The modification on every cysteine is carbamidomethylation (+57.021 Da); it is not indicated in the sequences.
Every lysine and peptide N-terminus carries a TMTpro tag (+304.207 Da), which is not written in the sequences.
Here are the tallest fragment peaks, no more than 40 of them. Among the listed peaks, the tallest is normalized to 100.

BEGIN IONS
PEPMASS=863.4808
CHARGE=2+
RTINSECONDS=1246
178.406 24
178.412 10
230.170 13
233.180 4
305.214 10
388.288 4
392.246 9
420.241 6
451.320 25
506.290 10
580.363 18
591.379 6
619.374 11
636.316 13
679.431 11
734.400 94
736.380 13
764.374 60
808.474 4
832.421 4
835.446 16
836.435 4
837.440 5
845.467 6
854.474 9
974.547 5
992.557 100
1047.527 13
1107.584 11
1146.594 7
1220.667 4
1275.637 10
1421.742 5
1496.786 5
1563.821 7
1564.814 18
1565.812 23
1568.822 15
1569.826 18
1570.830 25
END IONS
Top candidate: SNLDPSEVEK
Conf.: 99%
Elemental formula: C62[13C]14H126N14[15N]4O26; Matched intensity: 54%; Backbone bonds with an ion: 8 of 9; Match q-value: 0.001; Protein: Valine--tRNA ligase (VARS1, P26640); Location: 892-901; Cleavage: one end was not made by the enzyme
Fragment assignments: 992.557 -> y6, 734.400 -> b4, 451.320 -> y1, 580.363 -> y2, 1047.527 -> b7, 619.374 -> b3, 679.431 -> y3, 1107.584 -> y7, 506.290 -> b2, 1275.637 -> b9, 305.214 -> whole tag, 854.474 -> prec-H2O^2+, 392.246 -> b1, 1146.594 -> b8, 591.379 -> a3, 974.547 -> y6-H2O, 1220.667 -> y8, 808.474 -> y4

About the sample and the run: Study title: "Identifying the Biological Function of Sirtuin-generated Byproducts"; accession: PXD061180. The biological source of the sample is Homo sapiens. Conditions of this sample: strain: HCT116; material: cell lysate; extract: soluble fraction after 48-58 °C heat gradient; multiplexed treatments: water control, O-acetyl-ADP-ribose, ADP-ribose, nicotinamide, NAD, AMP (1 mM each). Protease used: trypsin. The mass spectrometer used was Orbitrap Fusion Lumos, with HCD as the fragmentation method.